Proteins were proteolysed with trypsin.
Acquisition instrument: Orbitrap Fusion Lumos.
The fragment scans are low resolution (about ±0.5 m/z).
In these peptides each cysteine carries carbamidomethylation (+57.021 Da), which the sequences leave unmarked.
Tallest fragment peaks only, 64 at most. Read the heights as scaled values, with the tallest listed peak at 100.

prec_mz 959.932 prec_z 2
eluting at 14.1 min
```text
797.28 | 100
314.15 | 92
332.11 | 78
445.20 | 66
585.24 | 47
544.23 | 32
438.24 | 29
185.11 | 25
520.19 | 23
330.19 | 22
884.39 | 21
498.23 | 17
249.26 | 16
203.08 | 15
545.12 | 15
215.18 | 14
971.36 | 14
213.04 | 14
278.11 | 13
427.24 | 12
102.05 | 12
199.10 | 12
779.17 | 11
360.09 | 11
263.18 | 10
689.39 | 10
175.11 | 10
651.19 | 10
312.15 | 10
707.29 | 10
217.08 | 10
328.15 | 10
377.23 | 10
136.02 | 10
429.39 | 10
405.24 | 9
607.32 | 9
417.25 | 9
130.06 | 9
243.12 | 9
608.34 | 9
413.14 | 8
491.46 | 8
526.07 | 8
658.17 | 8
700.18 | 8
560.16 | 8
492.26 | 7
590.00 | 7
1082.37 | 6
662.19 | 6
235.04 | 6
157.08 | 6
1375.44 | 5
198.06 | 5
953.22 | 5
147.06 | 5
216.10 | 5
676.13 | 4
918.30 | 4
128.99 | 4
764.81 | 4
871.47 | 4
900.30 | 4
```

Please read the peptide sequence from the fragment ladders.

Taking the precursor at m/z 959.932 with its charge of 2+, we get a neutral mass of 1917.849 Da.

y ladder (C-terminus first), start = water + proton (19.018):
y1 147.06: +128.04 = K/Q
y2 278.11: +131.05 = M
y3 438.24: +160.13 = C(+57.02)
y4 585.24: +147.00 = F
y5 700.18: +114.94 = D
y6 797.28: +97.10 = P
y7 884.39: +87.11 = S
y8 971.36: +86.97 = S
Step from the final y ion to the whole peptide (MH+): 947.50 = residues left unassigned

b-ion ladder, read starting at the N-terminus, from a single proton (1.007):
b2 203.08: +202.07 = a gap that could be A + M, or D + S, or T + T
b3 332.11: +129.03 = E
b4 445.20: +113.09 = L/I
b5 544.23: +99.03 = V
b6 707.29: +163.06 = Y

Joining the ladders at b 707.29 and y 971.36: 241.21 = a gap that could be K/Q + L/I

These steps get as far as {202.07}ELVY{241.21}SSPDFCM(K/Q), leaving the gaps open. Each L may be isoleucine.

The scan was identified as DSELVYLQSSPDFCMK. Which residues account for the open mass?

- DS: calculated 202.059, observed 202.07
- LQ: calculated 241.143, observed 241.21
Whole peptide: calculated 1917.849 Da, measured 1917.849.

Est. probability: 0.99
What each peak is:
128.99: y1-H2O
130.06: y1-NH3
136.02: Y immonium
147.06: y1
175.11: a2
185.11: b2-H2O
203.08: b2
278.11: y2
314.15: b3-H2O
332.11: b3
417.25: a4
427.24: b4-H2O
438.24: y3
445.20: b4
544.23: b5
545.12: b5 iso1
585.24: y4
689.39: b6-H2O
700.18: y5
707.29: b6
797.28: y6
884.39: y7
971.36: y8
1082.37: y9-NH3